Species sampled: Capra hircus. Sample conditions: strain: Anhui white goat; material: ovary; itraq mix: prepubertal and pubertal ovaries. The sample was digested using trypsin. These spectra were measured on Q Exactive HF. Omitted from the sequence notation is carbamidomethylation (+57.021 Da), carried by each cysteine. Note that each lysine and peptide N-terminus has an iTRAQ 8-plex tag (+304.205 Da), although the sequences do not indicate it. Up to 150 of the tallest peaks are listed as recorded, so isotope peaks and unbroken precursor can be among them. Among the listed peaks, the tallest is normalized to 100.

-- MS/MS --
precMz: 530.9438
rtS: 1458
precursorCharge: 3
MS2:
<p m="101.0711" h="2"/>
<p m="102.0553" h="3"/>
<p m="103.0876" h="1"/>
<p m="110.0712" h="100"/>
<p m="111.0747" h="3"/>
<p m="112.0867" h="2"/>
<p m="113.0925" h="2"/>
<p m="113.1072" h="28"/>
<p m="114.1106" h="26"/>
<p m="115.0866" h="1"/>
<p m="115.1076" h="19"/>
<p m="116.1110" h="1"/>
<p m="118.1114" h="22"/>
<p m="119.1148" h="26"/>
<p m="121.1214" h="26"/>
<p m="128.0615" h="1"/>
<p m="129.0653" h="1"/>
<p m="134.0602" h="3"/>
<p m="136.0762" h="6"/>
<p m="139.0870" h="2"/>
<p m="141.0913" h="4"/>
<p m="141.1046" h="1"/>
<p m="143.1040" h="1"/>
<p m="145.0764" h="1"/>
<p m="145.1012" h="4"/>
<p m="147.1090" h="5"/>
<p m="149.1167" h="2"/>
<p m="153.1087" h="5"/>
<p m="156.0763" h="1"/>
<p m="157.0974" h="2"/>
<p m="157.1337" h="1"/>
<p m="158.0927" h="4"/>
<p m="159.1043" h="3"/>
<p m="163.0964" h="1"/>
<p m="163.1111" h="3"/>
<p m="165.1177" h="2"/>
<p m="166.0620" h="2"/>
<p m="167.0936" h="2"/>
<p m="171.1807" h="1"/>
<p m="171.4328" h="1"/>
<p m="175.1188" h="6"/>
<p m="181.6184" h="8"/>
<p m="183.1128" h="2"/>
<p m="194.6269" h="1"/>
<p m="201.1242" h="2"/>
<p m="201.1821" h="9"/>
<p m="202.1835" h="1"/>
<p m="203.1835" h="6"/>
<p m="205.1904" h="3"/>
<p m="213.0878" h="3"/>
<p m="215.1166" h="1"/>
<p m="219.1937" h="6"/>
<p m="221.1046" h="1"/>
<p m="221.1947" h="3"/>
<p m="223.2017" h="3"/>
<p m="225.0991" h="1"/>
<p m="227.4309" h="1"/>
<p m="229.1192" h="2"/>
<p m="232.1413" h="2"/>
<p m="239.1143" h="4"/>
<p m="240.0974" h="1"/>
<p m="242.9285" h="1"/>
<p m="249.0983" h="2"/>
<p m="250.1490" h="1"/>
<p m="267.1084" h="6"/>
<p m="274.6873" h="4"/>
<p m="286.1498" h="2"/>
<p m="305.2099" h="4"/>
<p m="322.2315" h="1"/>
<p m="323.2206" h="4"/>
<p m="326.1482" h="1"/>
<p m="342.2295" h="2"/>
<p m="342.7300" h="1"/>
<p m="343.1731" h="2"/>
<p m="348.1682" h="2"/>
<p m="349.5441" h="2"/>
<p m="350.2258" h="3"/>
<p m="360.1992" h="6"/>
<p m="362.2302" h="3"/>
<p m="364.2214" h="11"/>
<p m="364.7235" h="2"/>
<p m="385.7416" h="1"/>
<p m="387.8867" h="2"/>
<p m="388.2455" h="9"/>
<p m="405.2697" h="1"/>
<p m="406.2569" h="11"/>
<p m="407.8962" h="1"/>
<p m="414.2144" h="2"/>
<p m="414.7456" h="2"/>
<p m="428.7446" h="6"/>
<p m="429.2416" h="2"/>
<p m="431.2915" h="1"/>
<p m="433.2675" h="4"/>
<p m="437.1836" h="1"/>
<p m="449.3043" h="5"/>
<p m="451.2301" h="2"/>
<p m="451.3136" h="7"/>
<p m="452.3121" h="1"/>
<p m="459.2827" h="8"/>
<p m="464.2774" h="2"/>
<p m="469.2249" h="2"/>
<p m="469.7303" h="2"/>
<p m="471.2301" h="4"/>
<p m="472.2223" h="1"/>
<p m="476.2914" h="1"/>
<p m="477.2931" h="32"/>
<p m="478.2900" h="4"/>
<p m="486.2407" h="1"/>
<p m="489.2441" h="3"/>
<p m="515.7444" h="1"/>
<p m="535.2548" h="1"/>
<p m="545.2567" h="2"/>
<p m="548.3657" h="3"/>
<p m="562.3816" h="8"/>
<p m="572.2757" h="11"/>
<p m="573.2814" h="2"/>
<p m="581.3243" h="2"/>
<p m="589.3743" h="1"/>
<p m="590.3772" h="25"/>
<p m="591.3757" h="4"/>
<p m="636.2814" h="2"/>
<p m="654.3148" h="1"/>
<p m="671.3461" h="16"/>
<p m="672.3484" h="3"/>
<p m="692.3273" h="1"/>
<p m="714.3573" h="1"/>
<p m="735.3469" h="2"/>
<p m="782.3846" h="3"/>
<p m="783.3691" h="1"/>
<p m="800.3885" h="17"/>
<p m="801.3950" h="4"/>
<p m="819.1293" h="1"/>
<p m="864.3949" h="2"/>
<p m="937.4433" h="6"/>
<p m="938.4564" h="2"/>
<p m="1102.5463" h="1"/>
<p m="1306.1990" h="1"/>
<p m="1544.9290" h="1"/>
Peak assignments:
mz,ion
175.12,y1
232.14,y2
360.20,y3
489.24,y4
636.28,y5
735.35,y6
864.39,y7
406.26,b1
477.29,b2
590.38,b3
364.22,b4^2
428.74,b5^2
158.09,y1-17
215.12,y2-17
343.17,y3-17
471.23,y4-18
472.22,y4-17
572.28,y5-64
800.39,y7-64
937.44,y8-64
459.28,b2-18
671.35,b9-18^2
449.30,a2
562.38,a3
201.12,int(EV-28)
229.12,int(EV)
239.11,int(HE-28)
249.10,int(HE-18)
267.11,int(HE)
451.23,int(AIHE)
101.07,imm. Q
102.06,imm. E
110.07,imm. H
112.09,imm. R-17
305.21,tag ion
113.11,tag reporter
114.11,tag reporter
115.11,tag reporter
116.11,tag reporter
118.11,tag reporter
119.11,tag reporter
121.12,tag reporter
111.07,imm. H iso1
364.72,b4^2 iso1
573.28,y5-64 iso1
591.38,b3 iso1
801.40,y7-64 iso1
Candidate: TAIHEVM(+15.99)EQGR (prob. 99%)
Modifications: oxidation on M7; Formula: C59[13C]7H111N20[15N]O22S; Calculated monoisotopic mass: 1589.8138 Da; Error: -2.7 ppm; Intensity explained: 70%; Bonds covered: 10 of 10; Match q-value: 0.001; Measured neutral mass: 1589.810 Da